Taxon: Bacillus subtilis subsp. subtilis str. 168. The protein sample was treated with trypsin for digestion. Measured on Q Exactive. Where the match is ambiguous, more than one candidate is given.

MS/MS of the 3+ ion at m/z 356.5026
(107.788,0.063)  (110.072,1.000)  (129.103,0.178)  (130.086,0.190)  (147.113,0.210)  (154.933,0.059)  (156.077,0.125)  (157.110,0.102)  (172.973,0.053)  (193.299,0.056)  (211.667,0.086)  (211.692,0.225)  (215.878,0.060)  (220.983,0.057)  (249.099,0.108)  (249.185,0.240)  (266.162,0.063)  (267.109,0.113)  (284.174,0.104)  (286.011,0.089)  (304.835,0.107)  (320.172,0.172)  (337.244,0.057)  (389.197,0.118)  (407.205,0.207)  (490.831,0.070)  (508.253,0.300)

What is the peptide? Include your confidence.
RYSM[+15.9949]TEHK
ID confidence: confident

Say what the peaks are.
110.072: Imm-H
129.103: y1-H2O
130.086: y1-NH3
147.113: y1
249.099: int EH-H2O
266.162: y2-H2O
267.109: int EH
284.174: y2
320.172: b2
389.197: b3-H2O
407.205: b3